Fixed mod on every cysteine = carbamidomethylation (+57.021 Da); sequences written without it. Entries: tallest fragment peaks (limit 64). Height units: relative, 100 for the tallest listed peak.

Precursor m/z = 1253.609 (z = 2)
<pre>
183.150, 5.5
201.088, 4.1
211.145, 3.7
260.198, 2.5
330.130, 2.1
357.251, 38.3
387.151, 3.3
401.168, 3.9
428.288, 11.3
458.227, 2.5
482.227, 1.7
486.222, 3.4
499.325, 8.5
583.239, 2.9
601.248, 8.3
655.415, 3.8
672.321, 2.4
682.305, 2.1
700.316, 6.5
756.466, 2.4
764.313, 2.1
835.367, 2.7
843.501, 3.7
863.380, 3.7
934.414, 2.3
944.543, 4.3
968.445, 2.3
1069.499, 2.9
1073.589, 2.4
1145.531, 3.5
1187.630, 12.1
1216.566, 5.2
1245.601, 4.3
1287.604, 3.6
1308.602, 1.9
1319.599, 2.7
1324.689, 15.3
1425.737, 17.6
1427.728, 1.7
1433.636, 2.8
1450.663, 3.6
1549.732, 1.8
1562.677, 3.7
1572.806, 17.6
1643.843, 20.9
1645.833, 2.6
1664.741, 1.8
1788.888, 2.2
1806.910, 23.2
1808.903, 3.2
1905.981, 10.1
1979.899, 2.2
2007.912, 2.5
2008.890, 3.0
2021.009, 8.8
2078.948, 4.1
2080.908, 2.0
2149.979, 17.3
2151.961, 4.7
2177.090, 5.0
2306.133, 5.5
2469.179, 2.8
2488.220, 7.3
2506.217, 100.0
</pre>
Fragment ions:
2506.217 → parent
357.251 → y3
1806.910 → y17
1643.843 → y16
1572.806 → y15
1425.737 → y14
2149.979 → b21
1324.689 → y13
1187.630 → y12
428.288 → y4
1905.981 → y18
2021.009 → y19
499.325 → y5
601.248 → b6
700.316 → b7
2306.133 → y22
183.150 → PI-CO internal
2177.090 → y21
944.543 → y10
201.088 → b2
2078.948 → b20
401.168 → EGVD internal
655.415 → y7
1562.677 → b14
843.501 → y9
211.145 → PI internal
863.380 → b8
486.222 → b5
387.151 → b4
583.239 → b6-H2O
1433.636 → b13
1319.599 → b12
2007.912 → b19
458.227 → a5
260.198 → y2
756.466 → y8
1073.589 → y11
672.321 → a7
934.414 → b9
1788.888 → y17-H2O
1979.899 → a19
330.130 → b3
682.305 → b7-H2O
Candidate: AEEGVDVYAFTHNETSTGVAAPIK
How sure: 0.99
Could also be: none
Molecular formula: C110H168N28O39 | Matched intensity: 86% | From protein: Phosphoserine aminotransferase (serC2, A0ABY3Z034) | Location: 135-158 | Organism: Streptomyces rimosus | Order not shown by the fragments: A1-E2, G18-V19, I23-K24

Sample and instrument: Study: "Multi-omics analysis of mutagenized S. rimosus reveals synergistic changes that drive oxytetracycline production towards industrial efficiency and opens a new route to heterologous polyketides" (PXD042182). Organism: Streptomyces rimosus subsp. rimosus. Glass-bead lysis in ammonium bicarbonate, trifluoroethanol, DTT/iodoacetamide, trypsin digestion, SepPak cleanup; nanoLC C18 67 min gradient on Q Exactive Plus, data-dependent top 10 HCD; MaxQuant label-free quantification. Experimental condition: material: cells. Proteolytic enzyme: trypsin. The peak lists were processed by MaxQuant, which moves fragments of known charge to their 1+ m/z.